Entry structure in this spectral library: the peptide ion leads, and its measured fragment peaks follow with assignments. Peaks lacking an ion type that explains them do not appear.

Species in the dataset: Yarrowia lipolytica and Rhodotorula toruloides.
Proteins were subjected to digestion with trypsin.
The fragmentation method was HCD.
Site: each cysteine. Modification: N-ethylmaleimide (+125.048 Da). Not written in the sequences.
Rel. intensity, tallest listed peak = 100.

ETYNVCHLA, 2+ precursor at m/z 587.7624
110.070=10 imm(H),136.075=100 imm(Y)
203.102=13 a(2),203.139=5 y(2)
213.086=15 b(2)-H2O,231.096=8 b(2)
251.149=5 internal-HL,278.113=19 internal-YN
338.129=3 internal-CH-CO,340.197=20 y(3)
366.123=19 internal-CH,376.149=7 b(3)-H2O
464.206=11 y(7)-NH3++,465.191=7 internal-VCH
472.719=9 y(7)++,479.208=16 internal-CHL
490.193=12 b(4)-H2O,568.256=47 y(4)
579.239=6 internal-NVCH,667.325=30 y(5)
764.340=12 y(6)-NH3,781.368=33 y(6)
927.409=5 y(7)-NH3,944.432=34 y(7)
954.375=4 b(7)-H2O
Reliability: 0.99

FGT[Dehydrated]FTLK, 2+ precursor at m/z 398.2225
120.079=100 imm(F),129.101=9 y(1)-H2O
130.085=7 y(1)-NH3,147.111=12 y(1)
177.102=1 a(2),203.116=1 internal-T[Dehydrated]F-CO
205.096=1 b(2),231.112=2 internal-T[Dehydrated]F
242.184=1 y(2)-H2O,260.137=4 a(3)
260.195=6 y(2),288.133=4 b(3)
296.177=5 y(5)++,324.688=18 y(6)++
361.243=6 y(3),389.178=9 internal-GT[Dehydrated]FT
508.315=2 y(4),536.249=3 b(5)
630.362=5 y(6)-H2O,648.369=64 y(6)
Reliability: 0.90

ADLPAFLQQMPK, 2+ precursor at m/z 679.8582
120.080=4 imm(F),129.101=3 y(1)-H2O
130.085=2 y(1)-NH3,141.101=9 internal-PA-CO
147.111=4 y(1),159.075=2 a(2)
169.096=12 internal-PA,187.070=5 b(2)
244.164=17 y(2),260.105=3 internal-QM
300.154=6 b(3),316.164=6 internal-PAF
375.204=6 y(3),503.264=6 y(4)
530.284=100 y(9)++,586.826=19 y(10)++
615.314=3 b(6),631.322=15 y(5)
670.847=3 precursor-H2O++,671.340=2 precursor-NH3++
744.404=18 y(6),891.473=32 y(7)
962.509=21 y(8),1059.562=55 y(9)
Reliability: 0.99